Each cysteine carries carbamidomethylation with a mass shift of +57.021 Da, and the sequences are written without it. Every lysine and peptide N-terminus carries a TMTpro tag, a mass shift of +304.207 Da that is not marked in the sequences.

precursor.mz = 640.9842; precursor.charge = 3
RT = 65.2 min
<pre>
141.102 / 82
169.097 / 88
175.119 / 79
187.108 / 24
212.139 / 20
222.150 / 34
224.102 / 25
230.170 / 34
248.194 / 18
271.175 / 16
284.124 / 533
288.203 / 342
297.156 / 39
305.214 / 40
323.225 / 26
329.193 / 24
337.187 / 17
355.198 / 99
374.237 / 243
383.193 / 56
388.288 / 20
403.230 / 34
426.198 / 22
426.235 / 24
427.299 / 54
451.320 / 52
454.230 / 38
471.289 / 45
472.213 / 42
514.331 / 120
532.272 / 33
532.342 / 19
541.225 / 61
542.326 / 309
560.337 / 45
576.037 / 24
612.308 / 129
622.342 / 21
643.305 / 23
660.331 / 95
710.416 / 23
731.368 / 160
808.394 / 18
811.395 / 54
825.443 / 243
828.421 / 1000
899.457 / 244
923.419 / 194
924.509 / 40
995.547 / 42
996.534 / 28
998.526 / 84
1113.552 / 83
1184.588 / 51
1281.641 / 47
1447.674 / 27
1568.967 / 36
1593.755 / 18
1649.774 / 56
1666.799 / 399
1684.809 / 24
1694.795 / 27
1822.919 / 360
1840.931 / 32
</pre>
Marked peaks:
PA-CO internal	141.102
PA internal	169.097
y(1)	175.119
y(2)-NH3	271.175
PAD internal	284.124
y(2)	288.203
PAQ internal	297.156
whole tag	305.214
PAPA internal	337.187
PADV internal	383.193
y(3)	403.230
PAQE internal	426.198
PADVA internal	454.230
b(2)-H3PO4	471.289
b(1)	472.213
y(4)	532.272
PAQED internal	541.225
b(3)-H3PO4	542.326
a(3)	612.308
y(5)-NH3	643.305
y(5)	660.331
b(5)-H3PO4	710.416
y(6)	731.368
b(5)	808.394
y(7)-NH3	811.395
b(6)-H3PO4	825.443
y(7)	828.421
y(8)	899.457
b(6)	923.419
b(7)-H3PO4	924.509
b(8)-H3PO4	995.547
y(9)	998.526
y(10)	1113.552
y(11)	1184.588
y(12)	1281.641
Plausible peptides:
#1 S[Phospho]PAPADVAPAQEDLR (confidence 99%)
PTMs: phosphorylation on S1 | Elemental formula: C73[13C]7H131N20[15N]2O30P | Monoisotopic mass: 1919.9315 Da | Matched intensity: 69% | Bonds covered: 13 of 14 | Taxon: Mus musculus | Order not shown by the fragments: P2-A3

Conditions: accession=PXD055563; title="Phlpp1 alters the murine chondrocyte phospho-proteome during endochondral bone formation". Species sampled: Mus musculus. Recorded for this sample: material: chondrocytes; extract: phosphopeptide enriched (Fe-NTA); fraction: 02. Enzymatic digestion was performed using trypsin. Note that the instrument was Orbitrap Fusion Lumos.